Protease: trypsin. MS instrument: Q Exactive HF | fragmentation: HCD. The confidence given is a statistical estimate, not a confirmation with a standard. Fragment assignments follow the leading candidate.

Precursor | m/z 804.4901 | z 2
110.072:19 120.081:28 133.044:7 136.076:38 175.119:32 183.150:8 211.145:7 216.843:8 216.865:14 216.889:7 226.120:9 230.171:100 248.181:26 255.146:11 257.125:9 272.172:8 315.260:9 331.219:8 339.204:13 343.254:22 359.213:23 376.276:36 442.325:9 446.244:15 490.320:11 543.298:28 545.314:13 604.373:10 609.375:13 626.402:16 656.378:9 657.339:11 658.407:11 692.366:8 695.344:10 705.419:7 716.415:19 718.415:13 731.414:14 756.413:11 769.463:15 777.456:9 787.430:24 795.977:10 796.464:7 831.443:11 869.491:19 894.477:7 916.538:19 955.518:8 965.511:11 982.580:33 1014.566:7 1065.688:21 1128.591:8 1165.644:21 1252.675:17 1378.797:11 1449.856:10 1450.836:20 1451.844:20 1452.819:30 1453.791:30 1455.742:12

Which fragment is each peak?
| m/z | ion |
|---|---|
| 175.119 | y1 |
| 230.171 | tag ion |
| 543.298 | b3 |
| 609.375 | y5-NH3 |
| 626.402 | y5 |
| 657.339 | b4 |
| 756.413 | b5 |
| 795.977 | precursor-NH3^2 |
| 869.491 | b6 |
| 982.580 | b7 |
| 1065.688 | y9 |

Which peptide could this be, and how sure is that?
- (+229.16)-PTDNVLIPQLIR, confident